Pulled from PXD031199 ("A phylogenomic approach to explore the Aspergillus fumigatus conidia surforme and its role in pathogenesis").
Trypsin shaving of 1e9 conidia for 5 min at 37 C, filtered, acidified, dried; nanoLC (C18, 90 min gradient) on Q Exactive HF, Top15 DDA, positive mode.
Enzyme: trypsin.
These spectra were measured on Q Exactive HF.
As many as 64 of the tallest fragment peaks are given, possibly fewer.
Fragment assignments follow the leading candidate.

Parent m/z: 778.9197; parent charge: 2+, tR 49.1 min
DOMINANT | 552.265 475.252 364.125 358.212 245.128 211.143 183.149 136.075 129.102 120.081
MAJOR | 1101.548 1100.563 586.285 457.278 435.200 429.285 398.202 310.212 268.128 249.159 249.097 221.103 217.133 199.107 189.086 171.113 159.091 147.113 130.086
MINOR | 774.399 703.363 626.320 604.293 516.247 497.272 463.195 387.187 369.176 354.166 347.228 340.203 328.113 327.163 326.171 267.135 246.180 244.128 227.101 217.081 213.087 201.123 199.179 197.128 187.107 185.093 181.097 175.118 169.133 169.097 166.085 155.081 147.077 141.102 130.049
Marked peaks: 147.113 (y1 +K) | 475.252 (y5) | 604.293 (y6 +E) | 703.363 (y7 +V) | 774.399 (y8 +A) | 1100.563 (y12) | 245.128 (b2 +FP) | 358.212 (b3 +I) | 457.278 (b4 +V) | 129.102 (y1-H2O) | 130.086 (y1-NH3) | 187.107 (y2-NH3) | 586.285 (y6-H2O) | 340.203 (b3-H2O) | 217.133 (a2) | 429.285 (a4) | 310.212 (internal-PIV) | 326.171 (internal-VEP) | 398.202 (internal-PASAA) | 497.272 (internal-PASAAV) | 120.081 (Imm-F)
Sequences that fit:
  FPIVPASAAVEPSSGK [99%]
Chemical formula: C71H113N17O22 | Matched intensity: 44% | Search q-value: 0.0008 | Precursor neutral mass: 1555.825 Da | Specificity: one end was not made by the enzyme